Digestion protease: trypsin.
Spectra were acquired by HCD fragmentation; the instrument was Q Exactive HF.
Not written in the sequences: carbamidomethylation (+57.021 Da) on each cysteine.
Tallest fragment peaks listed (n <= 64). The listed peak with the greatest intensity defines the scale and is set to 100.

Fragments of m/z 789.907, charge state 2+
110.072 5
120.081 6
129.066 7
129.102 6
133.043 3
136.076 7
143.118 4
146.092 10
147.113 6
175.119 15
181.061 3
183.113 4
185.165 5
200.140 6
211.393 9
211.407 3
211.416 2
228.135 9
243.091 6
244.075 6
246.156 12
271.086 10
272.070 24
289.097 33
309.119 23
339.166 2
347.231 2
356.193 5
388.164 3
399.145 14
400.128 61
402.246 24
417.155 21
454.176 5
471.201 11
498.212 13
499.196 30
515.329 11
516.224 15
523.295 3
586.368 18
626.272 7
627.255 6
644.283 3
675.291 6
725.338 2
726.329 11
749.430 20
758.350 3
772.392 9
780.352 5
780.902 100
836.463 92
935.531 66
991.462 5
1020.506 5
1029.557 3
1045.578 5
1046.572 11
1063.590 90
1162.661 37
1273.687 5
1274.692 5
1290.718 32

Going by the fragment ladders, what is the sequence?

For precursor m/z 789.907 and charge 2+: neutral mass 1577.799 Da.

y ions: C-terminus first, starting mass water plus a proton (19.018):
y1 175.119: +156.101 = R
y2 246.156: +71.037 = A
y? 402.246: +156.090 = a gap (could be R, or G + V, in either order)
y? 515.329: +113.083 = L/I
y? 586.368: +71.039 = A
y? 749.430: +163.062 = Y
y? 836.463: +87.033 = S
y? 935.531: +99.068 = V
y? 1063.590: +128.059 = Q
y? 1162.661: +99.071 = V
y? 1290.718: +128.057 = Q
Remainder from the last y ion to MH+: 288.09 = a gap (could be C(+57.02) + Q, in either order)

b series, reading in from the N-terminus, initial value a proton (1.007):
b2 289.097: +288.090 = a gap (could be C(+57.02) + Q, in either order)
b3 417.155: +128.058 = Q
b4 516.224: +99.069 = V
b5 644.283: +128.059 = Q

Combined: <288.090>QVQVSYAL<156.090>AR. These steps give only the mass of each gap. I and L are not distinguished.

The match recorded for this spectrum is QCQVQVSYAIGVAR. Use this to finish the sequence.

288.090: QC[Carbamidomethyl], 288.089 by calculation
156.090: GV, 156.090 by calculation
Its calculated mass is 1577.798 Da, and the precursor gives 1577.799.

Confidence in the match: 99%
Fragment matches: 175.119 = y1+ | 246.156 = y2+ | 402.246 = y4+ | 515.329 = y5+ | 586.368 = y6+ | 749.430 = y7+ | 836.463 = y8+ | 935.531 = y9+ | 1063.590 = y10+ | 1162.661 = y11+ | 1290.718 = y12+ | 289.097 = b2+ | 417.155 = b3+ | 516.224 = b4+ | 644.283 = b5+ | 1045.578 = y10-H2O+ | 1046.572 = y10-NH3+ | 523.295 = y10-H2O++ | 1273.687 = y12-NH3+ | 271.086 = b2-H2O+ | 272.070 = b2-NH3+ | 399.145 = b3-H2O+ | 400.128 = b3-NH3+ | 498.212 = b4-H2O+ | 499.196 = b4-NH3+ | 626.272 = b5-H2O+ | 627.255 = b5-NH3+ | 725.338 = b6-H2O+ | 726.329 = b6-NH3+ | 780.902 = precursor-H2O++ | 200.140 = int QV-CO | 228.135 = int QV | 356.193 = int QVQ | 388.164 = int CQV | 133.043 = imm C(cam) | 136.076 = imm Y | 1274.692 = y12-NH3+ isotope